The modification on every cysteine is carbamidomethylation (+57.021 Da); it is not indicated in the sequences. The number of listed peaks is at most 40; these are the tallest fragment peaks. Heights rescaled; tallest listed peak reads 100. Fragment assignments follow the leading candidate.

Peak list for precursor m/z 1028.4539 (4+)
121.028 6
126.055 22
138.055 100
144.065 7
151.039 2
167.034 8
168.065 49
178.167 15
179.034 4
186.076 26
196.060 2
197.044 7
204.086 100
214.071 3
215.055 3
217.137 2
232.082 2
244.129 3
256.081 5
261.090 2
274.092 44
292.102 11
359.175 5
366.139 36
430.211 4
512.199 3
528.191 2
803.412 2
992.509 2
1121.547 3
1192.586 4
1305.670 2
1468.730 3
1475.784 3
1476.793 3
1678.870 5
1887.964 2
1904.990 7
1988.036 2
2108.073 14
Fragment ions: 1475.78 (y12); 359.18 (b3 +LMN); 430.21 (b4 +A); 803.41 (b7 +PLY); 217.14 (a2); 138.06 (ox HexNAc fragment); 144.07 (ox HexNAc fragment); 168.07 (ox HexNAc-2H2O); 186.08 (ox HexNAc-H2O); 204.09 (ox HexNAc); 274.09 (ox NeuAc-H2O); 292.10 (ox NeuAc); 366.14 (ox HexHexNAc); 512.20 (ox HexHexNAcFuc); 528.19 (ox Hex2HexNAc); 1904.99 (Y0); 2108.07 (Y1); 1476.79 (y12+i)
Putative peptide: LMNAPLYLAEWQNITK plus an N-glycan near 2206 Da; its composition is open, probability 90%

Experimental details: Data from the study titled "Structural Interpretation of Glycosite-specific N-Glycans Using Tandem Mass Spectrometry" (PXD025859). Recorded for this sample: organism: Mus musculus; material: brain; treatment: untreated; extract: C18 desalting, MAX then HILIC glycopeptide enrichment. Proteins were digested with trypsin. Setup: Orbitrap Fusion Lumos, HCD.